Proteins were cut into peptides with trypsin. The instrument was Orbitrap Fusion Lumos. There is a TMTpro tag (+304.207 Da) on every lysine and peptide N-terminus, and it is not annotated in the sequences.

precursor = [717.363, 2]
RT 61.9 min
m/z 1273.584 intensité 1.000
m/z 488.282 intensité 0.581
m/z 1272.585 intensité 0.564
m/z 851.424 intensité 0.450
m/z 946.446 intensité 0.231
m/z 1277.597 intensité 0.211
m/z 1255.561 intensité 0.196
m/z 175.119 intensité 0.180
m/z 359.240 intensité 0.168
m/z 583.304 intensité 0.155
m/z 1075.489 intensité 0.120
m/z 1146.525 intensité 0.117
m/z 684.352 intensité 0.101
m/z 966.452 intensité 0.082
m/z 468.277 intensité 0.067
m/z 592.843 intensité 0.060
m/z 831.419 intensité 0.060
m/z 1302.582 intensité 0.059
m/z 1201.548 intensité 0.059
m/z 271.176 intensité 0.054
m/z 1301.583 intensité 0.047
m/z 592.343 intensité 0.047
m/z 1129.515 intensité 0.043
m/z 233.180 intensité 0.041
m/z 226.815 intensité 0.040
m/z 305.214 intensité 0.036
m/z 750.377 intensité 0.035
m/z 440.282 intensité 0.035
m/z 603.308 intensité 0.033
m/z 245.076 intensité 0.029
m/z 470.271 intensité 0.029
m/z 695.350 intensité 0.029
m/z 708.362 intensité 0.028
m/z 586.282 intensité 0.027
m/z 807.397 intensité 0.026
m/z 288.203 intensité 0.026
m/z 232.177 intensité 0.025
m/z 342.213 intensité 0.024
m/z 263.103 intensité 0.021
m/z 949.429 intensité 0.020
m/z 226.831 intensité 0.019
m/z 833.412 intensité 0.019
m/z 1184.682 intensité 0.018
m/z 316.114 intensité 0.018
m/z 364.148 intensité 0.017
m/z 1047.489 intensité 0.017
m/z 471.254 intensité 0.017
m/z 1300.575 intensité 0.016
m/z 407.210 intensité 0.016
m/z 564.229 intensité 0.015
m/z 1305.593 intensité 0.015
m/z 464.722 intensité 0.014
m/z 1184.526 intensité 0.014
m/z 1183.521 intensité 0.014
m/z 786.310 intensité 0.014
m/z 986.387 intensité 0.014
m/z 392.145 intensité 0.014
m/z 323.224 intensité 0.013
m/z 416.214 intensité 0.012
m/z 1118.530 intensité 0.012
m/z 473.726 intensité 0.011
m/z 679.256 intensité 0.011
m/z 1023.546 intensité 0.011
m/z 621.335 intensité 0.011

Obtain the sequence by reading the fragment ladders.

The precursor sits at m/z 717.363 with charge 2+, so the neutral mass is 1432.711 Da.

The y ions, taken from the C-terminus, build up from water plus a proton (19.018):
y1 175.119: +156.101 = R
y2 288.203: +113.084 = L/I
y3 359.240: +71.037 = A
y4 488.282: +129.042 = E
y5 603.308: +115.026 = D
y6 750.377: +147.069 = F
y7 851.424: +101.047 = T
y8 966.452: +115.028 = D
Delta (MH+ - last y): 467.27 = Y with the terminal +304.21

b ions, from the N-terminus, starting at a proton (1.007):
b1 468.277: +467.270 = Y with the terminal +304.21
b2 583.304: +115.027 = D
b3 684.352: +101.048 = T
b4 831.419: +147.067 = F
b5 946.446: +115.027 = D
b6 1075.489: +129.043 = E
b7 1146.525: +71.036 = A
Difference between MH+ less water and the last b ion: 269.18 = a mass that would fit L/I + R

Assigned peptide YDTFDEAIR, theoretical mass 1432.716 Da. Note that the steps do not separate L from I.

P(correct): 99%
Explained peaks: y1 175.12, internal DE 245.08, internal FD 263.10, y2-NH3 271.18, y2 288.20, cleaved tag 305.21, internal DEA 316.11, y3-NH3 342.21, y3 359.24, internal DTF 364.15, internal FDE 392.15, a1 440.28, b1 468.28, y4-H2O 470.27, y4-NH3 471.25, y4 488.28, b2 583.30, y5-NH3 586.28, y5 603.31, b3 684.35, precursor-H2O 2+ 708.36, y6 750.38, b4 831.42, y7-H2O 833.41, y7 851.42, b5 946.45, y8-NH3 949.43, y8 966.45, a6 1047.49, b6 1075.49, a7 1118.53, b7 1146.53